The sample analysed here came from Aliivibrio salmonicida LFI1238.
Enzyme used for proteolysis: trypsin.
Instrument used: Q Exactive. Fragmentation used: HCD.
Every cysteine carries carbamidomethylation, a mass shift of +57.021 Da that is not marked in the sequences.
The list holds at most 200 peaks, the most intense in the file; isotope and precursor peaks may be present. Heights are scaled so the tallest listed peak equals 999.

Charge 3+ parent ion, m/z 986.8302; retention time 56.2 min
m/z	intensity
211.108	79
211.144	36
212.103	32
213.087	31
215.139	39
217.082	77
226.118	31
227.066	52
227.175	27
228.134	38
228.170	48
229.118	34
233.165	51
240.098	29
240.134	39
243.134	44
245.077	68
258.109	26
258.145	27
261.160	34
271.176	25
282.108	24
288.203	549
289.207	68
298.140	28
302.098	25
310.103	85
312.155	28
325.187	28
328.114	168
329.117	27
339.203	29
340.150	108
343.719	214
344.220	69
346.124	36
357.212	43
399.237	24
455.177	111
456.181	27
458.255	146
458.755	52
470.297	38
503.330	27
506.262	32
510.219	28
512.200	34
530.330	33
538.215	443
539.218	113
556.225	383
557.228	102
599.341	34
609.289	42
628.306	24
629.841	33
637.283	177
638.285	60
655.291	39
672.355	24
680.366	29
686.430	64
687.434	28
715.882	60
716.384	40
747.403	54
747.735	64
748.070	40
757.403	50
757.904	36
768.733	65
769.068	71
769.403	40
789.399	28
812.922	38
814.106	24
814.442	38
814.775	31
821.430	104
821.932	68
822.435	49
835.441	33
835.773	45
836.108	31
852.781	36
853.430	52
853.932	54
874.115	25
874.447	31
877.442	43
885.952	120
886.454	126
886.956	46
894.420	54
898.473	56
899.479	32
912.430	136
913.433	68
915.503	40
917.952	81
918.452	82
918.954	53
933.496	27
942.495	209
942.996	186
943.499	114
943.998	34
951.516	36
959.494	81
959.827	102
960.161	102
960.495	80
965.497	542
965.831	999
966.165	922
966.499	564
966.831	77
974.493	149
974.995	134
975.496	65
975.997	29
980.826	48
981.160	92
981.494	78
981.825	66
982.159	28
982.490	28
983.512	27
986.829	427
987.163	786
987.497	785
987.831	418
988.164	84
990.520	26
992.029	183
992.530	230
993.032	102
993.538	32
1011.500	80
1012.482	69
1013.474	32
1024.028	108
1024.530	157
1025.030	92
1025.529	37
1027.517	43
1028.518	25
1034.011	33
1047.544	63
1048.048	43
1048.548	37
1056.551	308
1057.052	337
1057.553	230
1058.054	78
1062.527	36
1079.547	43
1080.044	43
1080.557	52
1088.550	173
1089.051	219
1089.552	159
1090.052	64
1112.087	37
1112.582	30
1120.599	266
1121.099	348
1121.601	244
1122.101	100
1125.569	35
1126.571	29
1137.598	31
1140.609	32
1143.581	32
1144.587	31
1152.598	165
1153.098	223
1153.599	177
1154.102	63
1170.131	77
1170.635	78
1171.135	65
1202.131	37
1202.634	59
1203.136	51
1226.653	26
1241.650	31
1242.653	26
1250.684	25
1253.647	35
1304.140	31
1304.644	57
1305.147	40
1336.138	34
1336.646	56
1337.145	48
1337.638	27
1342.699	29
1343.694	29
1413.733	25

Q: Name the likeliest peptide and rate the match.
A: [-17.0265]-QVEDTVKEVLEQM[+15.9949]ATTLEGGDRIEIR
How sure: firm
Runners-up: -

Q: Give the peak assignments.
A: 211.108 (b2), 215.139 (internal TL), 217.082 (internal DT), 227.066 (internal ED-H2O), 228.170 (internal VK), 229.118 (internal VE), 240.098 (internal EQ-H2O), 240.134 (internal KE-H2O), 243.134 (internal LE), 245.077 (internal ED), 258.109 (internal EQ), 258.145 (internal KE), 271.176 (y2-NH3), 288.203 (y2), 289.207 (y2 iso1), 312.155 (a3), 328.114 (internal EDT-H2O), 329.117 (internal EDT-H2O iso1), 339.203 (internal VKE-H2O), 340.150 (b3), 343.719 (y5++), 344.220 (y5++ iso1), 346.124 (internal EDT), 357.212 (internal VKE), 399.237 (y3-H2O), 455.177 (b4), 456.181 (b4 iso1), 458.255 (y8++), 458.755 (y8++ iso1), 470.297 (internal KEVL), 530.330 (y4), 538.215 (b5-H2O), 539.218 (b5-H2O iso1), 556.225 (b5), 557.228 (b5 iso1), 629.841 (y11++), 637.283 (b6-H2O), 638.285 (b6-H2O iso1), 655.291 (b6), 680.366 (y12++), 686.430 (y5), 687.434 (y5 iso1), 715.882 (y13++), 716.384 (y13++ iso1), 757.403 (y14-CH4SO++), 757.904 (y14-CH4SO++ iso1), 789.399 (y14++), 821.430 (y15-CH4SO++), 821.932 (y15-CH4SO++ iso1), 822.435 (y15-CH4SO++ iso2), 853.430 (y15++), 853.932 (y15++ iso1), 885.952 (y16-CH4SO++), 886.454 (y16-CH4SO++ iso1), 886.956 (y16-CH4SO++ iso2), 894.420 (b8-H2O), 898.473 (y8-NH3), 899.479 (y8-NH3 iso1), 912.430 (b8), 913.433 (b8 iso1), 915.503 (y8), 917.952 (y16++), 918.452 (y16++ iso1), 918.954 (y16++ iso2), 942.495 (y17-CH4SO++), 942.996 (y17-CH4SO++ iso1), 943.499 (y17-CH4SO++ iso2), 943.998 (y17-CH4SO++ iso3), 965.497 (y17-H2O++), 974.493 (y17++), 974.995 (y17++ iso1), 975.496 (y17++ iso2), 975.997 (y17++ iso3), 980.826 (p-H2O+++), 981.160 (p-H2O+++ iso1), 981.494 (p-H2O+++ iso2), 981.825 (p-H2O+++ iso3), 986.829 (p+++), 987.163 (p+++ iso1), 987.497 (p+++ iso2), 987.831 (p+++ iso3), 992.029 (y18-CH4SO++), 992.530 (y18-CH4SO++ iso1), 993.032 (y18-CH4SO++ iso2), 993.538 (y18-CH4SO++ iso3), 1011.500 (b9), 1024.028 (y18++), 1024.530 (y18++ iso1), 1025.030 (y18++ iso2), 1025.529 (y18++ iso3), 1027.517 (y9-NH3), 1028.518 (y9-NH3 iso1), 1056.551 (y19-CH4SO++), 1057.052 (y19-CH4SO++ iso1), 1057.553 (y19-CH4SO++ iso2), 1058.054 (y19-CH4SO++ iso3), 1079.547 (y19-H2O++), 1080.044 (y19-H2O++ iso1), 1088.550 (y19++), 1089.051 (y19++ iso1), 1089.552 (y19++ iso2), 1090.052 (y19++ iso3), 1120.599 (y20-CH4SO++), 1121.099 (y20-CH4SO++ iso1), 1121.601 (y20-CH4SO++ iso2), 1122.101 (y20-CH4SO++ iso3), 1140.609 (y10-NH3), 1143.581 (y20-H2O++), 1152.598 (y20++), 1153.098 (y20++ iso1), 1153.599 (y20++ iso2), 1154.102 (y20++ iso3), 1170.131 (y21-CH4SO++), 1170.635 (y21-CH4SO++ iso1), 1171.135 (y21-CH4SO++ iso2), 1202.131 (y21++), 1202.634 (y21++ iso1), 1203.136 (y21++ iso2), 1241.650 (y11-NH3), 1242.653 (y11-NH3 iso1), 1336.138 (b24++), 1336.646 (b24++ iso1), 1337.145 (b24++ iso2), 1337.638 (b24++ iso3), 1342.699 (y12-NH3), 1343.694 (y12-NH3 iso1), 1413.733 (y13-NH3)